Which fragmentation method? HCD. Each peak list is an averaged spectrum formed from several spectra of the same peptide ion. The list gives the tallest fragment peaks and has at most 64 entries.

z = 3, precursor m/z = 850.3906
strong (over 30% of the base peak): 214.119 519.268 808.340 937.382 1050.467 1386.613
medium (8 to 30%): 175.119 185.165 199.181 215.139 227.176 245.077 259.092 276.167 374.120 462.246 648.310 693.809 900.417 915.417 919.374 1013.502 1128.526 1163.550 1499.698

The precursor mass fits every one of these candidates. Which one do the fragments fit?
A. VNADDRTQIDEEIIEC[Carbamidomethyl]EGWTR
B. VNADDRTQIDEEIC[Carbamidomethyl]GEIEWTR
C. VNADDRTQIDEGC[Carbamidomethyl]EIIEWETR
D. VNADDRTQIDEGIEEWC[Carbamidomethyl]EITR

A, peptide VNADDRTQIDEEIIEC[Carbamidomethyl]EGWTR.

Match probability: 0.99
Annotation: y1 175.119, int. II-CO 199.181, b2 214.119, int. II 227.176, int. DE 245.077, int. EE 259.092, y2 276.167, int. DEE 374.120, y3 462.246, y4 519.268, y5 648.310, b12++ 693.809, y6 808.340, b8 900.417, y7-H2O 919.374, y7 937.382, b9 1013.502, y8 1050.467, b10 1128.526, y9 1163.550, b12 1386.613, b13 1499.698